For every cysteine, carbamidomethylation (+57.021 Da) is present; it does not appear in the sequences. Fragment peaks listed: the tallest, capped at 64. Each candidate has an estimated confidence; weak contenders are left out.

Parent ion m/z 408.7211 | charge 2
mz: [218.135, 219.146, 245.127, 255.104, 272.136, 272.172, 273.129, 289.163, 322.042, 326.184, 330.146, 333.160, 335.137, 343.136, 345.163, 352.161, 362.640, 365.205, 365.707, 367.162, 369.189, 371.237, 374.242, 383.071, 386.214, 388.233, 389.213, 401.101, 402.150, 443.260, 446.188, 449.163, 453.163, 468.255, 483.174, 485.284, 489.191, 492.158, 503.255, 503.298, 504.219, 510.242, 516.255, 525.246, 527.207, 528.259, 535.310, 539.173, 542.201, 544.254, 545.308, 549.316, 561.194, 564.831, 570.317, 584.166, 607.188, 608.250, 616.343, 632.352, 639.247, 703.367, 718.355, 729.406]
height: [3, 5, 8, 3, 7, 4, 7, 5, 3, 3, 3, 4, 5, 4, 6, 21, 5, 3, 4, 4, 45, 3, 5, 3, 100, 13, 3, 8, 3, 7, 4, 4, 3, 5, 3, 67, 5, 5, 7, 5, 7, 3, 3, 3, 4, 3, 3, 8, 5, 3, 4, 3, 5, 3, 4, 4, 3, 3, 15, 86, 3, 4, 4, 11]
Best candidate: SPFVPNR
ID confidence: 0.99
Modified residues: none | Formula: C37H57N11O10 | Mass error: -1.6 ppm | Explained intensity: 56% | From protein: aminomethyltransferase (gcvT, A0A0H3CD57) | Location: 364-370 | Protein's organism: Caulobacter vibrioides | Measured neutral mass: 815.428 Da | Termini: one end was not made by the enzyme
Fragment annotation:
  289.163 y2
  386.214 y3
  485.284 y4
  632.352 y5
  729.406 y6
  365.205 y6++
  272.136 y2-NH3
  369.189 y3-NH3
  468.255 y4-NH3
  245.127 internal PF

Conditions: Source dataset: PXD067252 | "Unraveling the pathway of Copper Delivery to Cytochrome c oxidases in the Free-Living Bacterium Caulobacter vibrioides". Taxon: Caulobacter vibrioides NA1000. Conditions of this sample: strain: NA1000; material: whole cells. The proteins were cleaved with trypsin. Data were collected on timsTOF Pro.